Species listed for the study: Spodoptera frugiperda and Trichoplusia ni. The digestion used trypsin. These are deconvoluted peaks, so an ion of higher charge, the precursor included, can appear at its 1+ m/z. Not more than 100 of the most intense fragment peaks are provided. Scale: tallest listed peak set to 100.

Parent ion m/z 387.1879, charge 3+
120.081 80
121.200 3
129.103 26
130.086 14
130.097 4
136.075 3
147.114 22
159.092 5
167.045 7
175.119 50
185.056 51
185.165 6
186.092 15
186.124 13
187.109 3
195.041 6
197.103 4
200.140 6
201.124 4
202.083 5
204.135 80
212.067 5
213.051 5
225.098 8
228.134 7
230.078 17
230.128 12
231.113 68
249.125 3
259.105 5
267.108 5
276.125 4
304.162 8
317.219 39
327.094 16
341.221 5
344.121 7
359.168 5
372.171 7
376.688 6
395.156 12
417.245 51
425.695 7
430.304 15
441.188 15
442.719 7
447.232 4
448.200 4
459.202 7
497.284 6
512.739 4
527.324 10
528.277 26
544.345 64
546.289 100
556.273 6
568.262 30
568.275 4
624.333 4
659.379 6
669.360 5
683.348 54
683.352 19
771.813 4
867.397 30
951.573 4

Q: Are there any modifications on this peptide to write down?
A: No, there is none to report.

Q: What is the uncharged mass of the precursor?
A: Subtract 1.00728 from the m/z and multiply the result by 3: 1158.542 Da.

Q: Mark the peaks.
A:
immonium F: 120.081
y(1): 175.119
b(2)-NH3: 259.105
y(2): 304.162
b(3)-H2O: 372.171
y(6)-H2O++: 376.688
y(3): 417.245
y(7)++: 442.719
b(4)-H2O: 459.202
y(4)-H2O: 528.277
y(4): 546.289
y(5): 683.348
y(7)-NH3: 867.397

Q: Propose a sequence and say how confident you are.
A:
* QFNSHELER | 99%